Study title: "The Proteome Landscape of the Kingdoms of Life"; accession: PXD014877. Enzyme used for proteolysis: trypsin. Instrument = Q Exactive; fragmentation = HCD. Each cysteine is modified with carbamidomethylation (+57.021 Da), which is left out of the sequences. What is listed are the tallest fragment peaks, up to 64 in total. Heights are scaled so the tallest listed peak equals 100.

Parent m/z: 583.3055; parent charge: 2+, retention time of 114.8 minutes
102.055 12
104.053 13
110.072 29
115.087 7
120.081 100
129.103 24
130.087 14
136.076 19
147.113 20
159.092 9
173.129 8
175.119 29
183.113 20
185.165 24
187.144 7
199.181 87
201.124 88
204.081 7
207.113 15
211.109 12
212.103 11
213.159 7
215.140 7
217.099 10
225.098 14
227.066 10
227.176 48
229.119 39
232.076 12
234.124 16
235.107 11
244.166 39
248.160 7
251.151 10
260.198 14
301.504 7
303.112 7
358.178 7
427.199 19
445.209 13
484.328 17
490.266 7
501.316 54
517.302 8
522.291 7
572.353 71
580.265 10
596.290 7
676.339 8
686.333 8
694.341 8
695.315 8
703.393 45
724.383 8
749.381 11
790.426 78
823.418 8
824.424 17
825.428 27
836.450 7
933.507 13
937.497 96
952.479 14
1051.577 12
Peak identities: 175.119 is y1 +R, 501.316 is y5, 572.353 is y6 +A, 703.393 is y7 +M, 790.426 is y8 +S, 937.497 is y9 +F, 229.119 is b2 +EV, 211.109 is b2-18, 358.178 is b3-18, 445.209 is b4-18, 102.055 is a1, 201.124 is a2, 207.113 is FS-28 internal, 217.099 is FS-18 internal, 235.107 is FS internal, 104.053 is M immonium, 120.081 is F immonium
Sequence: EVFSMAGAVVR
Est. probability: 0.99
Modified residues: none
Chemical formula: C51H84N14O15S
Intensity explained: 49%
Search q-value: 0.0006
Stretches of unproven order: E1-V2, G7-V10